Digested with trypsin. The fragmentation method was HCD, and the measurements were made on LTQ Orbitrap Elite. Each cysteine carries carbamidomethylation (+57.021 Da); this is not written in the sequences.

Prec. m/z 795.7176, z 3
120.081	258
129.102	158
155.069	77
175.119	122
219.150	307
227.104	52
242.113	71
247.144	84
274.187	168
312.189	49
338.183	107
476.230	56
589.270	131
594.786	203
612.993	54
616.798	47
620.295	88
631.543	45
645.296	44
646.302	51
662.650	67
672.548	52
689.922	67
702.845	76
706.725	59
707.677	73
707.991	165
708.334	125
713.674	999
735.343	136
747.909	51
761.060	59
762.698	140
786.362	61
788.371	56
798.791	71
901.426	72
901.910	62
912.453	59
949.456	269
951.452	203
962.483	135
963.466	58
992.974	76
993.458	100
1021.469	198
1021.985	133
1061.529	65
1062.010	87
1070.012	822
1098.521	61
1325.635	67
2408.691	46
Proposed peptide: VFPGSPGFRDHPENLGNPEYR
Confidence: 99%
PTMs: none | Error: +0.5 ppm | Explained intensity: 62% | Bond coverage: 11 of 20 | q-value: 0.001 | Observed mass: 2384.131 Da
Peak labels:
120.081  F immonium
175.119  y1
219.150  a2
227.104  internal-PE
242.113  internal-PGS
247.144  b2
338.183  y2
476.230  internal-GFRD
594.786  y10(2+)
713.674  y19(3+)
735.343  y6
762.698  y20(3+)
949.456  y16(2+)
951.452  b18-NH3(2+)
962.483  y8
992.974  y17(2+)
1021.469  y18(2+)
1070.012  y19(2+)
1325.635  y11